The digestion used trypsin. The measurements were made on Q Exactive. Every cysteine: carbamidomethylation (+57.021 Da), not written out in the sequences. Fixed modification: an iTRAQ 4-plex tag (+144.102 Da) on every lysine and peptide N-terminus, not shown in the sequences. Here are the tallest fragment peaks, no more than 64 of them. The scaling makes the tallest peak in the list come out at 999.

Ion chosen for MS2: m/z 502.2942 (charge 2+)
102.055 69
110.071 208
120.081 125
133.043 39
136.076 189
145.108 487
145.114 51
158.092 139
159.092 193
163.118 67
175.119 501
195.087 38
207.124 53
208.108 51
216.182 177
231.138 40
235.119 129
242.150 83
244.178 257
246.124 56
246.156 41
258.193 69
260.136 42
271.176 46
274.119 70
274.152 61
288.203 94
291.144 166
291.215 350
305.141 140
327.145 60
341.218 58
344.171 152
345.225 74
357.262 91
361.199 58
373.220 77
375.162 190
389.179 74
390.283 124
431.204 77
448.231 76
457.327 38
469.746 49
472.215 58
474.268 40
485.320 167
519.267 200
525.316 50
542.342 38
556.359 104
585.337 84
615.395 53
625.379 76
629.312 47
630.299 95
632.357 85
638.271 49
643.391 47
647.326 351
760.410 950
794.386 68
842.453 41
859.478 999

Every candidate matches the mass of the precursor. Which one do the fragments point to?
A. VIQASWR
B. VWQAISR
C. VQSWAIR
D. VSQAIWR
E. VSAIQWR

A = VIQASWR. b and y ions matched: 12 for A, 3 for B, 5 for C, 5 for D and 5 for E.

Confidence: near certain
Fragment annotation: 175.119 y1 +R | 361.199 y2 +W | 448.231 y3 +S | 519.267 y4 +A | 260.136 y4(2+) | 647.326 y5 +Q | 760.410 y6 +I | 244.178 b1 +V | 357.262 b2 +I | 485.320 b3 +Q | 556.359 b4 +A | 643.391 b5 +S | 158.092 y1-NH3 | 344.171 y2-NH3 | 431.204 y3-NH3 | 629.312 y5-H2O | 630.299 y5-NH3 | 625.379 b5-H2O | 216.182 a1 | 457.327 a3 | 615.395 a5 | 242.150 internal-IQ | 246.124 internal-SW-CO | 274.119 internal-SW | 159.092 W immonium | 145.108 intact tag